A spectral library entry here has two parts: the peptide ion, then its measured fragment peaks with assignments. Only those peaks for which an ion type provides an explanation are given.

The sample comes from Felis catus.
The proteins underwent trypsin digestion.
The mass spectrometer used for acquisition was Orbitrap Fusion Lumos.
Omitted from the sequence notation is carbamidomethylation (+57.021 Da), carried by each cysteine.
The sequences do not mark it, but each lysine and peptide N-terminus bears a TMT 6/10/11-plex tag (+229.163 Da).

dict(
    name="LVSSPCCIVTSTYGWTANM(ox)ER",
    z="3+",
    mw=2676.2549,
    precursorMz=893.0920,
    peak_list={616.388: (100, "b4"), 916.427: (85, "y8-64"), 1033.501: (70, "b7"), 873.470: (63, "b6"), 980.425: (55, "y8"), 1146.584: (52, "b8"), 1368.617: (51, "y12-64"), 1079.489: (51, "y9-64"), 230.170: (47, "intact tag"), 859.402: (33, "y7-64"), 673.327: (28, "y6-64"), 1245.650: (27, "b9"), 1143.493: (27, "y9"), 133.043: (26, "imm C(cam)"), 923.398: (26, "y7"), 175.119: (26, "y1"), 598.378: (26, "b4-18"), 442.322: (24, "b2"), 737.322: (23, "y6"), 1180.538: (22, "y10-64"), 845.474: (21, "a6"), 1267.573: (21, "y11-64"), 136.076: (20, "imm Y"), 529.356: (19, "b3"), 418.123: (19, "int(PCC)"), 1346.690: (19, "b10"), 343.255: (15, "b1"), 572.282: (15, "y5-64"), 159.092: (11, "imm W"), 112.087: (9, "imm R-17")}
)
Assignment confidence: 0.99

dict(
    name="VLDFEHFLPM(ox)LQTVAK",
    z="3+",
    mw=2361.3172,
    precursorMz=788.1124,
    peak_list={833.460: (100, "b5"), 485.763: (95, "b6^2"), 110.071: (43, "imm H"), 1068.661: (39, "y8-64"), 647.429: (34, "y4"), 447.312: (32, "y2"), 557.349: (30, "b3"), 970.518: (29, "b6"), 559.297: (29, "b7^2"), 376.275: (23, "y1"), 1117.589: (23, "b7"), 245.095: (22, "int(PM(ox))"), 775.487: (22, "y5"), 888.571: (19, "y6"), 230.170: (19, "intact tag"), 546.381: (18, "y3"), 1230.672: (16, "b8"), 615.840: (15, "b8^2"), 1132.659: (14, "y8"), 704.419: (13, "b4"), 120.080: (12, "imm F"), 805.464: (12, "a5"), 1089.589: (11, "a7"), 358.179: (9, "int(LPM(ox))"), 942.526: (9, "a6"), 737.885: (8, "b10^2"), 971.612: (8, "y7-64"), 566.833: (7, "y8^2"), 329.239: (7, "b1"), 758.460: (7, "y5-17"), 534.833: (6, "y8-64^2"), 1181.741: (5, "y9-64"), 476.759: (4, "b6-18^2"), 539.341: (4, "b3-18"), 414.176: (4, "int(FEH)"), 442.321: (3, "b2"), 102.055: (3, "imm E"), 766.783: (3, "precursor-64^3")}
)
Assignment confidence: 0.99